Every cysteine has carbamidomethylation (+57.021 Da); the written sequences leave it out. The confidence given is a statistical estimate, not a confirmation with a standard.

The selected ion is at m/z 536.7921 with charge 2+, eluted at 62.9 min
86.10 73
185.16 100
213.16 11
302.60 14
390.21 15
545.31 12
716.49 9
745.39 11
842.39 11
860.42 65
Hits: {"VLDGGIQGWK": "90%"}
Modified residues: none
Theoretical neutral mass: 1071.5713 Da
Error: -1.5 ppm
Precursor neutral mass: 1071.570 Da
Residues the ladder does not order: V1-L2, G4-Q7, G8-K10
Peak assignments:
86.10 73 imm. L/I
185.16 100 a2
213.16 11 b2
302.60 14 none
390.21 15 y3
545.31 12 none
716.49 9 none
745.39 11 y7
842.39 11 none
860.42 65 y8

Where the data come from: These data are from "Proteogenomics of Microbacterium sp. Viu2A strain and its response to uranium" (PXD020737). Derived from Microbacterium sp. Digestion enzyme: trypsin. Acquisition was done on Q Exactive HF.